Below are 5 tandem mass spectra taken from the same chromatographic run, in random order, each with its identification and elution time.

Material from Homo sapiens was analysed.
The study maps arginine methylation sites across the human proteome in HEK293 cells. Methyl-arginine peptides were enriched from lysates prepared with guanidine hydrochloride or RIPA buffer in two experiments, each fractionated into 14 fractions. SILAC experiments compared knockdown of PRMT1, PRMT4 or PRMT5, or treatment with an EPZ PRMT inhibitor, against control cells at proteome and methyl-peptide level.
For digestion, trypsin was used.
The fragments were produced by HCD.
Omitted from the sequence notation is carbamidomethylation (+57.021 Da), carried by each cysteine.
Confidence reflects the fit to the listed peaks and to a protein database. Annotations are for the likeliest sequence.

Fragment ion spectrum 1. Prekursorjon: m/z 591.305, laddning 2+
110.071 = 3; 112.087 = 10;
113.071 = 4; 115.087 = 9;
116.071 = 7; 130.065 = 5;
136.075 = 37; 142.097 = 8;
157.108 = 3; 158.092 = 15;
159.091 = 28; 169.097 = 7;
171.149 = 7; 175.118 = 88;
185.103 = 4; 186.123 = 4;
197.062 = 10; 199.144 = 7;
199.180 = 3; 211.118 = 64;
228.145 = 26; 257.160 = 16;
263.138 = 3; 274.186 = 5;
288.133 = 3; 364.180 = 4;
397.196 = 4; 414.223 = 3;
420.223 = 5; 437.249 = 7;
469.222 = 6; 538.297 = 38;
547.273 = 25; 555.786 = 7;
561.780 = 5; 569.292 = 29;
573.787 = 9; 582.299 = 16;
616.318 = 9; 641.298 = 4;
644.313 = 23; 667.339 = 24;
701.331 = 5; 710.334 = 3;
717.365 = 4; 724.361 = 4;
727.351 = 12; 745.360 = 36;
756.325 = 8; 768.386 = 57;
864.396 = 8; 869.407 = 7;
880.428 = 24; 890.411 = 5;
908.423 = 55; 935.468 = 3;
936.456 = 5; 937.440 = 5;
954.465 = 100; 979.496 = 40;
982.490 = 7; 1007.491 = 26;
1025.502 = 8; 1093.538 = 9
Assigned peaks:
- y(1), 175.118
- y(2), 274.186
- y(3), 437.249
- y(4), 538.297
- y(5), 667.339
- y(6), 768.386
- y(7), 954.465
- y(8)(2+), 555.786
- b(2), 228.145
- b(3), 414.223
- b(5), 644.313
- b(6), 745.360
- b(7), 908.423
- b(8), 1007.491
- y(1)-18, 157.108
- y(1)-17, 158.092
- y(2)-17, 257.160
- y(3)-17, 420.223
- y(7)-18, 936.456
- y(7)-17, 937.440
- y(7)-17(2+), 469.222
- y(8)-17, 1093.538
- y(8)-17(2+), 547.273
- b(2)-17, 211.118
- b(3)-17, 397.196
- b(6)-18, 727.351
- b(6)-18(2+), 364.180
- b(7)-18, 890.411
- a(5), 616.318
- a(6), 717.365
- a(7), 880.428
- a(8), 979.496
- precursor-18(2+), 582.299
- YV internal, 263.138
- WT internal, 288.133
- imm(R-17), 112.087
- imm(Y), 136.075
- imm(W), 159.091
ID: ARWTETYVR (0.99)
Eluted at 23.2 min

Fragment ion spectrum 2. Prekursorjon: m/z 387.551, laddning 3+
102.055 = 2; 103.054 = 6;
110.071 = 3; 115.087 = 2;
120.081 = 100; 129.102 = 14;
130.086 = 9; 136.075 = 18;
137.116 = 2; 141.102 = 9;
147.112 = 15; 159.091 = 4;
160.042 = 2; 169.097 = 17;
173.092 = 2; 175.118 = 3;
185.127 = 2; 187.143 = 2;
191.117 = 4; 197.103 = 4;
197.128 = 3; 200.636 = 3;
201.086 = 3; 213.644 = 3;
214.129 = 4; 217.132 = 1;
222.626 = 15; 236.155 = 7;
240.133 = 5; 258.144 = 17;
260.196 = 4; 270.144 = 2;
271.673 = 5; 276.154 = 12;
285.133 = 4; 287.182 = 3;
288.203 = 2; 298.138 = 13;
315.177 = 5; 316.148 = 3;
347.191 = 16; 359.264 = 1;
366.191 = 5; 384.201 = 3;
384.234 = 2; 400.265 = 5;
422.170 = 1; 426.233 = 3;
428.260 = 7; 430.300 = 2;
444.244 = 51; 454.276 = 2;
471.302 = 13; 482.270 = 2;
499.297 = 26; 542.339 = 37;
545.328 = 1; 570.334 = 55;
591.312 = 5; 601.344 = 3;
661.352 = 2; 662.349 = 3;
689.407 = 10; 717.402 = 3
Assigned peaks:
- y(1), 147.112
- y(2), 276.154
- y(3), 347.191
- y(4), 444.244
- y(4)(2+), 222.626
- y(5), 591.312
- y(6), 662.349
- b(2), 214.129
- b(3), 315.177
- b(4), 428.260
- b(5), 499.297
- b(6), 570.334
- b(7), 717.402
- y(1)-18, 129.102
- y(1)-17, 130.086
- y(2)-18, 258.144
- y(4)-18, 426.233
- b(2)-17, 197.103
- b(5)-17, 482.270
- a(3), 287.182
- a(4), 400.265
- a(5), 471.302
- a(6), 542.339
- a(7), 689.407
- PA-28 internal, 141.102
- PA internal, 169.097
- AE-28 internal, 173.092
- LA internal, 185.127
- AE internal, 201.086
- PAE internal, 298.138
- imm(E), 102.055
- imm(F), 120.081
ID: GRTLAAFPAEK (0.99)
Eluted at 23.2 min

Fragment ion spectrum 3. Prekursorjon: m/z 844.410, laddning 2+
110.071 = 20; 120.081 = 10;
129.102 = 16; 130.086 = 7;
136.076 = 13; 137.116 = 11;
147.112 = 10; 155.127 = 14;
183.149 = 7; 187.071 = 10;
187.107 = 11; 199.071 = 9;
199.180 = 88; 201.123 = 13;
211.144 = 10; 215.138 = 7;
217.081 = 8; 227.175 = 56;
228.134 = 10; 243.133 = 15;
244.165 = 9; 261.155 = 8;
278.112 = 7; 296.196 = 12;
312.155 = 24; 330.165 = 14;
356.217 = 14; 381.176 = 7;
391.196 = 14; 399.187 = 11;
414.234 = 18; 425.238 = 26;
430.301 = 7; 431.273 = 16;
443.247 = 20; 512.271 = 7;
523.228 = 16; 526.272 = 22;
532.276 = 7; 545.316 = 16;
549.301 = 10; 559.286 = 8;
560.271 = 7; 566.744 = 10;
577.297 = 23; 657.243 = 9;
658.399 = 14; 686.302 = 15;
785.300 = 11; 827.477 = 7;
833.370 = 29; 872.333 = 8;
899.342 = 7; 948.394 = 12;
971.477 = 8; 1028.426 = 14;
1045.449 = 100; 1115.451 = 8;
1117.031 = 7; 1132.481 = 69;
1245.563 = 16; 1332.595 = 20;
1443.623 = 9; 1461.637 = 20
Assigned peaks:
- y(1), 147.112
- y(2), 261.155
- y(4), 526.272
- y(5), 686.302
- y(6), 833.370
- y(7), 948.394
- y(8), 1045.449
- y(8)(2+), 523.228
- y(9), 1132.481
- y(9)(2+), 566.744
- y(10), 1245.563
- y(11), 1332.595
- y(12), 1461.637
- b(2), 227.175
- b(3), 356.217
- b(4), 443.247
- y(1)-18, 129.102
- y(1)-17, 130.086
- y(8)-17, 1028.426
- y(9)-17, 1115.451
- y(12)-18, 1443.623
- b(4)-18, 425.238
- a(2), 199.180
- ES-18 internal, 199.071
- SL internal, 201.123
- IE-28 internal, 215.138
- ES internal, 217.081
- IE internal, 243.133
- IES-18 internal, 312.155
- IES internal, 330.165
- PDFCH internal, 657.243
- PDFCHQ internal, 785.300
- imm(H), 110.071
- imm(F), 120.081
ID: LIESLSPDFCHQNK (0.99)
Eluted at 39.6 min

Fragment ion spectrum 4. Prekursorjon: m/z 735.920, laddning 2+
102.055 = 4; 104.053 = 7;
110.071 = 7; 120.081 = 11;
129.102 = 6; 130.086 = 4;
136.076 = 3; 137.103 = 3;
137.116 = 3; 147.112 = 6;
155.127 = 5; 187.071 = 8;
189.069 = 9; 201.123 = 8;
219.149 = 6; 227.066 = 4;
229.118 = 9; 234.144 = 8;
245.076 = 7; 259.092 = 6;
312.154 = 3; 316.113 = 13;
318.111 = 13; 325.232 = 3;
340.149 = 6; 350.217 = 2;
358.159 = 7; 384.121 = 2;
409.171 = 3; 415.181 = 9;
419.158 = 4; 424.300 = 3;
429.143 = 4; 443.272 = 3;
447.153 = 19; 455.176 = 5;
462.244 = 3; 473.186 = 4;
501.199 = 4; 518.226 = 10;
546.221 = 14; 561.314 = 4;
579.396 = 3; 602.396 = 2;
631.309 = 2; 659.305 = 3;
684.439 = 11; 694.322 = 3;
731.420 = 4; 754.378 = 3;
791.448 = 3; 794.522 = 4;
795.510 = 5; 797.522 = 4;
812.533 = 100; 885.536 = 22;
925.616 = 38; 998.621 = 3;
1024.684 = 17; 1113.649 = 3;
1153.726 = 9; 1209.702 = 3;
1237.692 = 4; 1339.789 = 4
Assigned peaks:
- y(1), 147.112
- y(2), 234.144
- y(5), 602.396
- y(7), 812.533
- y(8), 925.616
- y(9), 1024.684
- y(10), 1153.726
- y(12), 1339.789
- b(2), 189.069
- b(3), 318.111
- b(4), 447.153
- b(5), 546.221
- b(6), 659.305
- b(11), 1237.692
- y(1)-18, 129.102
- y(1)-17, 130.086
- y(7)-18, 794.522
- y(7)-17, 795.510
- b(4)-18, 429.143
- a(4), 419.158
- a(5), 518.226
- a(6), 631.309
- a(11), 1209.702
- GE internal, 187.071
- LS internal, 201.123
- EV internal, 229.118
- EE internal, 259.092
- GEE internal, 316.113
- EEV-18 internal, 340.149
- EEV internal, 358.159
- GEEV internal, 415.181
- PLRVL internal, 579.396
- imm(E), 102.055
- imm(M), 104.053
ID: MGEEVIPLRVLSK (0.99)
Eluted at 51.8 min

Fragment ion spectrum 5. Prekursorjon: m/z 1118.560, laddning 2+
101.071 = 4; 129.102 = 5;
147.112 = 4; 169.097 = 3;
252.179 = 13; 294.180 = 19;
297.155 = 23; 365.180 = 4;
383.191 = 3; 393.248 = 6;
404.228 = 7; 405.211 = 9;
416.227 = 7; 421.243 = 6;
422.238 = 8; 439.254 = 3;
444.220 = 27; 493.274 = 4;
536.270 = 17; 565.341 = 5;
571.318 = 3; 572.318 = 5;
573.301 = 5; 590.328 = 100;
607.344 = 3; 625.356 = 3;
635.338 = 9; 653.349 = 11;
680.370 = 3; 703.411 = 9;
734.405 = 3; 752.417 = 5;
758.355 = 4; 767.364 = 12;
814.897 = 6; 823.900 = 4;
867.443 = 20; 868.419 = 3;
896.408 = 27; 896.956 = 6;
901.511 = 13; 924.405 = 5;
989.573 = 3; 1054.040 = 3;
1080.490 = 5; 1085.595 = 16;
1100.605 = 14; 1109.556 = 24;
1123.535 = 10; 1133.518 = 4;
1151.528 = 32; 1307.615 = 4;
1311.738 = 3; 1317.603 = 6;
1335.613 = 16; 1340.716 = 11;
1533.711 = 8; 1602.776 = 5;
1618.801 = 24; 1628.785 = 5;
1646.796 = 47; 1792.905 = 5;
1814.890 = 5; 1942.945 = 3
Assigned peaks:
- y(1), 147.112
- y(2), 294.180
- y(3), 422.238
- y(4), 493.274
- y(5), 590.328
- y(6), 703.411
- y(8), 901.511
- y(10), 1085.595
- y(13), 1340.716
- y(17), 1792.905
- y(17)(2+), 896.956
- y(20)(2+), 1054.040
- b(4), 444.220
- b(7), 767.364
- b(8), 896.408
- b(10), 1080.490
- b(11), 1151.528
- b(13), 1335.613
- b(15), 1533.711
- b(16), 1646.796
- b(16)(2+), 823.900
- b(18), 1814.890
- b(19), 1942.945
- y(1)-18, 129.102
- y(3)-18, 404.228
- y(3)-17, 405.211
- y(5)-17, 573.301
- b(11)-18, 1133.518
- b(13)-18, 1317.603
- b(15)-18(2+), 758.355
- b(16)-18, 1628.785
- b(16)-18(2+), 814.897
- a(4), 416.227
- a(8), 868.419
- a(11), 1123.535
- a(13), 1307.615
- a(16), 1618.801
- precursor-18(2+), 1109.556
- AP internal, 169.097
- PAQ internal, 297.155
- PSPT internal, 383.191
- imm(Q), 101.071
ID: EASRPPEEPSAPSPTLPAQFK (0.99)
Eluted at 41.8 min